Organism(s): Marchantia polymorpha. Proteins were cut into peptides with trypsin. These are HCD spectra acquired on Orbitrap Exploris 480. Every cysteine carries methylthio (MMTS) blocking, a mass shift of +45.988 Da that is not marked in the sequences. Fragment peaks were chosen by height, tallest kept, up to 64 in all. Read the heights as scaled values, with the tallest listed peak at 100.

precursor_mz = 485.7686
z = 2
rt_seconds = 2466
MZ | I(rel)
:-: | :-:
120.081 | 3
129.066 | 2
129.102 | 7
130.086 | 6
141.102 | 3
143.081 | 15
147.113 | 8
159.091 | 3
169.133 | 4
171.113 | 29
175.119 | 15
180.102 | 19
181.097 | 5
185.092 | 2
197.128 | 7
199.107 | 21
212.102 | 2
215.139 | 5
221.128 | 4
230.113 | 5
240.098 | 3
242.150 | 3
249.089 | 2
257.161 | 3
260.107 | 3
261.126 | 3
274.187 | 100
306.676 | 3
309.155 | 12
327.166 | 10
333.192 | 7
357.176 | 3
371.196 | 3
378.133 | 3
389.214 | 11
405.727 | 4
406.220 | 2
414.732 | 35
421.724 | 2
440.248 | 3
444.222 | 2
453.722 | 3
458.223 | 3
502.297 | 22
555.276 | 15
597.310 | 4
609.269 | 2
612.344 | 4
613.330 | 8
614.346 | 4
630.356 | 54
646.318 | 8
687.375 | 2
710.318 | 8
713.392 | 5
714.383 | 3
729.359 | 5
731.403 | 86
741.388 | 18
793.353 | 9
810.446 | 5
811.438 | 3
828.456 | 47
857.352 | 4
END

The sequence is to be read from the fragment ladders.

The precursor sits at m/z 485.7686 with charge 2+, so the neutral mass is 969.523 Da.

y series, read from the C-terminus, starting from water plus a proton (19.018):
y1 175.119: +156.101 = R
y2 274.187: +99.068 = V
y3 389.214: +115.027 = D
y4 502.297: +113.083 = L/I
y5 630.356: +128.059 = Q
y6 731.403: +101.047 = T
y7 828.456: +97.053 = P
From: last y ion; to: whole peptide (MH+); difference: 142.07 = tentatively A + A

Together the steps give (142.07 Da)PTQLDVR, with each open stretch written as its mass. Leu and Ile weigh the same, so both are written L.

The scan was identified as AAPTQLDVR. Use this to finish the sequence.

142.07 Da is AA, whose residues add up to 142.074.
Whole peptide: calculated 969.524 Da, measured 969.523.

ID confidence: firm, 99%
Ion assignments: 143.081 -> b2 | 171.113 -> PT-CO internal | 175.119 -> y1 | 181.097 -> PT-H2O internal | 199.107 -> PT internal | 212.102 -> TQ-H2O internal | 230.113 -> TQ internal | 242.150 -> QL internal | 257.161 -> y2-NH3 | 274.187 -> y2 | 306.676 -> y5-H2O++ | 309.155 -> PTQ-H2O internal | 327.166 -> PTQ internal | 357.176 -> QLD internal | 389.214 -> y3 | 405.727 -> y7-H2O++ | 406.220 -> y7-NH3++ | 414.732 -> y7++ | 440.248 -> PTQL internal | 458.223 -> TQLD internal | 502.297 -> y4 | 555.276 -> PTQLD internal | 612.344 -> y5-H2O | 613.330 -> y5-NH3 | 630.356 -> y5 | 713.392 -> y6-H2O | 714.383 -> y6-NH3 | 731.403 -> y6 | 810.446 -> y7-H2O | 828.456 -> y7